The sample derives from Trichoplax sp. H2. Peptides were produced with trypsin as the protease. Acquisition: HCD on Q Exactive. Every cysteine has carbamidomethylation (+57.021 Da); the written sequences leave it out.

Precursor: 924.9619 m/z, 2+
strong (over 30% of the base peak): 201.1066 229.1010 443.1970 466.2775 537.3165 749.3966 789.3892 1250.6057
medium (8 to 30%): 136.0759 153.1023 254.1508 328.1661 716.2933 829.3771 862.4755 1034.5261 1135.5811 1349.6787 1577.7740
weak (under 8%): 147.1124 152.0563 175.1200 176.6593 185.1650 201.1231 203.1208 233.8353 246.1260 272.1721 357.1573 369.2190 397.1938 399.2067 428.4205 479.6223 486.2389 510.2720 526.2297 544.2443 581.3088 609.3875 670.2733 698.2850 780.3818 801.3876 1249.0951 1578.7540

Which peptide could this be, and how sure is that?
1. ASIPMVDTGDIPDAPPPR (prob. 99%)

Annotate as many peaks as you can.
m/z 175.1200: y_1
m/z 272.1721: y_2
m/z 466.2775: y_4
m/z 537.3165: y_5
m/z 749.3966: y_7
m/z 862.4755: y_8
m/z 1034.5261: y_10
m/z 1135.5811: y_11
m/z 1250.6057: y_12
m/z 1349.6787: y_13
m/z 789.3892: y_15^2
m/z 369.2190: b_4
m/z 1577.7740: b_16
m/z 780.3818: y_15-H2O^2
m/z 254.1508: b_3-H2O
m/z 581.3088: b_6-H2O
m/z 201.1066: int. PM-CO
m/z 201.1231: int. SI
m/z 229.1010: int. PM
m/z 443.1970: int. PMVD
m/z 544.2443: int. PMVDT

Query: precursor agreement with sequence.
Error in ppm: +0.3 (calculated m/z 924.9617).

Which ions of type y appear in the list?
y1, y2, y4, y5, y7, y8, y10, y11, y12, y13 and y15.

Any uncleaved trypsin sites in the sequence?
Zero.

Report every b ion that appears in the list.
b4 and b16.